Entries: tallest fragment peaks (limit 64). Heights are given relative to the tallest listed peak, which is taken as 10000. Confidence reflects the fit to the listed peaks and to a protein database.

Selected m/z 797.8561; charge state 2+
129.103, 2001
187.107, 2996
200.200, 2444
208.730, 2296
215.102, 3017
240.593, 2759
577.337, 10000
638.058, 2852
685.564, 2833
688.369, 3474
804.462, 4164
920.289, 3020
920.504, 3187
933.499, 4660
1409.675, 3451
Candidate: VDGDDC(+57.02)EVQGPLYK
Certainty: 0.90
Theoretical neutral mass: 1593.6981 Da
Error: -0.3 ppm
Bond coverage: 4 of 13
Protein's organism: Trichoplusia ni
Observed mass: 1593.698 Da
Residues whose order the peaks leave open: V1-D2, G3-C6, V8-Q9, G10-K14
Peak identities:
- y_5, 577.337
- y_7, 804.462
- y_8, 933.499
- b_2, 215.102
- y_1-H2O, 129.103
- y_6-NH3, 688.369
- a_2, 187.107

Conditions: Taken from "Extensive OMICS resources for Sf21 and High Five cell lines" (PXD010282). Species listed for the study: Spodoptera frugiperda and Trichoplusia ni. Sample details: strain: High Five; material: cells; extract: tryptic peptides, high pH reversed-phase prefractionated; method: MaxQuant Andromeda peak list, HCD FTMS. The digest was prepared with trypsin. Where isotope peaks gave a fragment's charge, it was converted to its singly charged m/z.